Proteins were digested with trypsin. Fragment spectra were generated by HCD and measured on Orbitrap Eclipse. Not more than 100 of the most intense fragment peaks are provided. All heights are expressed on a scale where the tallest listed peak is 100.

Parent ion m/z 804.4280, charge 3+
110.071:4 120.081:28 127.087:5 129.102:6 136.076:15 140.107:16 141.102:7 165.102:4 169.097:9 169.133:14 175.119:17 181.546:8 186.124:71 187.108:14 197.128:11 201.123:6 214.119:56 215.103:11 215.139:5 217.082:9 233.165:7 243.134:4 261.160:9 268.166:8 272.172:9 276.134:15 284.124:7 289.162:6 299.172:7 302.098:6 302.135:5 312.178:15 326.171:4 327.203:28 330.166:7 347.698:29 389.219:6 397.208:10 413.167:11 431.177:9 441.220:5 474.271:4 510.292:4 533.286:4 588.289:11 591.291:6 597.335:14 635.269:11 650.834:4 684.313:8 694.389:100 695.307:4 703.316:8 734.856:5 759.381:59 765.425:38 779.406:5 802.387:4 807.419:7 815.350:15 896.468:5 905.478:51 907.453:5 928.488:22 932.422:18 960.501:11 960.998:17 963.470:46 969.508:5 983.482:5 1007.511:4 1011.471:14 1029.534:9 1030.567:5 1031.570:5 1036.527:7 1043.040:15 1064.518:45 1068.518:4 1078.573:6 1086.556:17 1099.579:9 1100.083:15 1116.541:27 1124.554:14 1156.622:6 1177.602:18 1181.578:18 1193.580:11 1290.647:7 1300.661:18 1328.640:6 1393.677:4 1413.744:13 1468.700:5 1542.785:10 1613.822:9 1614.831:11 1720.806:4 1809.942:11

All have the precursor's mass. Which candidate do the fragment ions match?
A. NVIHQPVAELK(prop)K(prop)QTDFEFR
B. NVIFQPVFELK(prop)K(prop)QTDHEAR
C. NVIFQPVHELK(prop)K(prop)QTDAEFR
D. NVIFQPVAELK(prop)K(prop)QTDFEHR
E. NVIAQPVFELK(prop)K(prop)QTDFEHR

Choose D, NVIFQPVAELK(prop)K(prop)QTDFEHR. Per candidate, the matched b and y ions number 5 for A, 11 for B, 11 for C, 21 for D and 16 for E.

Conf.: highly likely, 90%
Peaks accounted for:
* 110.07 = imm(H)
* 120.08 = imm(F)
* 175.12 = y1
* 186.12 = a2
* 214.12 = b2
* 268.17 = PVA internal
* 312.18 = y2
* 327.20 = b3
* 389.22 = IFQ internal
* 397.21 = PVAE internal
* 441.22 = y3
* 474.27 = b4
* 510.29 = PVAEL internal
* 588.29 = y4
* 650.83 = y9(2+)
* 703.32 = y5
* 807.42 = y12(2+)
* 896.47 = y14-H2O(2+)
* 905.48 = y14(2+)
* 932.42 = y7
* 960.50 = y15-H2O(2+)
* 961.00 = y15-NH3(2+)
* 969.51 = y15(2+)
* 1043.04 = y16(2+)
* 1099.58 = y17(2+)
* 1100.08 = y17(2+)+i
* 1116.54 = y8
* 1300.66 = y9
* 1413.74 = y10
* 1542.79 = y11
* 1613.82 = y12
* 1614.83 = y12+i
* 1809.94 = y14